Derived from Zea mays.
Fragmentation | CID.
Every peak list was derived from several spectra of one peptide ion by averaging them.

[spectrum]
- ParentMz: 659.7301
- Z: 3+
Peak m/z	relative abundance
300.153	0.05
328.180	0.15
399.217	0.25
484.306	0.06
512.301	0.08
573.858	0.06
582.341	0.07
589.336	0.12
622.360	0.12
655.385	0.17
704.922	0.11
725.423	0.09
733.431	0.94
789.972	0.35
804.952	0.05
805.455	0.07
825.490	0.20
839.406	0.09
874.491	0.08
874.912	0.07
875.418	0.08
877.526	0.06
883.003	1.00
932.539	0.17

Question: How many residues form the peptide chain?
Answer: The peptide is 18 residues long.

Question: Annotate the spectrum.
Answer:
y5 582.341
y8 877.526
y10^2 573.858
y11^2 655.385
y12^2 704.922
y13^2 733.431
y14^2 789.972
y15^2 825.490
y16^2 883.003
y17^2 932.539
b3 328.180
b4 399.217
b5 512.301
y16-NH3^2 874.491
a5 484.306
int DAI 300.153

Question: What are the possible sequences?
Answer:
- LVDAIGVYIRPVVPGRPR (confident, 99%)

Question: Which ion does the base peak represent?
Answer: m/z 883.003 is assigned as y16^2, that is, the last 16 residues (DAIGVYIRPVVPGRPR), charge 2+.

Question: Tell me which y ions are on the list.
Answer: y5, y8, y10, y11, y12, y13, y14, y15, y16 and y17.

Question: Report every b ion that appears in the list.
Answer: b3, b4 and b5.